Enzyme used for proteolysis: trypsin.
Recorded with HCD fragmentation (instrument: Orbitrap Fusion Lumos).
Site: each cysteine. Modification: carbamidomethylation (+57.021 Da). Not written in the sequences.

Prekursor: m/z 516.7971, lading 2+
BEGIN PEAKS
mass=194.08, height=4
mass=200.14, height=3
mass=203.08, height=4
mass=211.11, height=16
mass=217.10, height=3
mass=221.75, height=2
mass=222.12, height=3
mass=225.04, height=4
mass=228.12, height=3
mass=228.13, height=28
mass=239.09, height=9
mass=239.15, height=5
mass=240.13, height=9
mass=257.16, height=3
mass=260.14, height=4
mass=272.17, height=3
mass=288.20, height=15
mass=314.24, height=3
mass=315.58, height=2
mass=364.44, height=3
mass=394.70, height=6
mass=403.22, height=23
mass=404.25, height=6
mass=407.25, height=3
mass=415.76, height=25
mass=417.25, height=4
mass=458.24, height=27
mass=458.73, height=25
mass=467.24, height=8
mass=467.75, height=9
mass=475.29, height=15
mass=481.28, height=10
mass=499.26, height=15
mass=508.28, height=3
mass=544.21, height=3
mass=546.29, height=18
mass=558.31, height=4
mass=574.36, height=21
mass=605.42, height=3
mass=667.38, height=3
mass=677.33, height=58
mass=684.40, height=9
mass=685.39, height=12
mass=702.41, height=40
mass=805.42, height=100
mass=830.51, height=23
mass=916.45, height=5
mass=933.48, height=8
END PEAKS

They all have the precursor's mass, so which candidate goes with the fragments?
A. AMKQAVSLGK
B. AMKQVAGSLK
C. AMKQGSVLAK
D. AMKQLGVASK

Option B: AMKQVAGSLK.

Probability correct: 0.99
Explained peaks: 203.08: b2, 404.25: y4, 407.25: y8-NH3²⁺, 415.76: y8²⁺, 475.29: y5, 481.28: y9²⁺, 508.28: parent-NH3²⁺, 558.31: b5, 574.36: y6, 684.40: y7-H2O, 685.39: y7-NH3, 702.41: y7, 830.51: y8
Likely co-fragmented peptide: VQKMEELR [z=2] - 228.13: b2, 288.20: y2, 417.25: y3, 546.29: y4, 677.33: y5, 805.42: y6, 933.48: y7